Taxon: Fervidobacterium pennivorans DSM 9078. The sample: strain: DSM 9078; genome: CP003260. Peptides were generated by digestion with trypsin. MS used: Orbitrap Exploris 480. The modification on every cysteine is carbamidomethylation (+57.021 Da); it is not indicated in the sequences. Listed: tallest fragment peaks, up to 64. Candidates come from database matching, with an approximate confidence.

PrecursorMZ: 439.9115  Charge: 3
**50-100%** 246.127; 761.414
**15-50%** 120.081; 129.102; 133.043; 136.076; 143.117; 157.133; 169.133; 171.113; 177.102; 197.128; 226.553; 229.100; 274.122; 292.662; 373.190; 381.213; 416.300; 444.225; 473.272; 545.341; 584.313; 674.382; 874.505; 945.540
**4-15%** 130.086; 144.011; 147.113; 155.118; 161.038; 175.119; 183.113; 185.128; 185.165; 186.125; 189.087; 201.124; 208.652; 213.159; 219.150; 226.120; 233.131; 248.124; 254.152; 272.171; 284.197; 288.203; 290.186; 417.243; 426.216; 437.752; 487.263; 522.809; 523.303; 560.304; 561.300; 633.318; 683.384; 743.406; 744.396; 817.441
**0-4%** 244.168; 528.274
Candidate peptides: {"CLVAISEEIRK": "50%", "CLVALSEEIRK": "50%"}
The sequence fits with Ile and with Leu.
Measured neutral mass: 1316.713 Da
Annotation, assuming the first: y1 +K 147.11 | y3 +IR 416.30 | y3²⁺ 208.65 | y4 +E 545.34 | y5 +E 674.38 | y6 +S 761.41 | y6²⁺ 381.21 | y7 +I 874.51 | y7²⁺ 437.75 | y8 +A 945.54 | y8²⁺ 473.27 | y9²⁺ +V 522.81 | b2 +CL 274.12 | b3 +V 373.19 | b4 +A 444.23 | y1-H2O 129.10 | y1-NH3 130.09 | y6-H2O 743.41 | y6-NH3 744.40 | b4-H2O 426.22 | a1 133.04 | a2 246.13 | int VA-CO 143.12 | int AI-CO 157.13 | int VA 171.11 | int IS-H2O 183.11 | int AI 185.13 | int LV-CO 185.17 | int IS 201.12 | int LV 213.16 | int LVA 284.20 | int EEIR 528.27